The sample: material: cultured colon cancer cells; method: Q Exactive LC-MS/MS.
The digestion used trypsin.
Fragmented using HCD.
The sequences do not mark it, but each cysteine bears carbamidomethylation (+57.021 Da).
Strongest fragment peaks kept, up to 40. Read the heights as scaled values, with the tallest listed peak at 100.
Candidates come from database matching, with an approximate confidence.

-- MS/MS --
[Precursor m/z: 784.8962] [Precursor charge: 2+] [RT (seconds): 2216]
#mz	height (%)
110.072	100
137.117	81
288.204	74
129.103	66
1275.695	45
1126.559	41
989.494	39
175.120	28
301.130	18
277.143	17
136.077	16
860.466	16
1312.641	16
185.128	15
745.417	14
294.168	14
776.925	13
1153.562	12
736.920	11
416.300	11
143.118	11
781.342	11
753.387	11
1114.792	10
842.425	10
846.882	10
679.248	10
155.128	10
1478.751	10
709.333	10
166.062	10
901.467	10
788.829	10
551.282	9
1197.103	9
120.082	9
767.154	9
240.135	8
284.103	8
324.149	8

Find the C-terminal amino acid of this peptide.
Arginine, written R.

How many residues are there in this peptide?
12 residues.

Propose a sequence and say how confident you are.
KQWHEDITQDLR [near certain, 99%]

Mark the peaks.
175.120 → y1
288.204 → y2
745.417 → y6
989.494 → y8
1126.559 → y9
1312.641 → y10
709.333 → b5
842.425 → y7-H2O
240.135 → b2-NH3
324.149 → int(WH)
110.072 → imm(H)

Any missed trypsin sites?
Missed cleavage count: 1; located after K1.

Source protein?
Histone acetyltransferase p300 (EP300, Q09472), residues 569 to 580.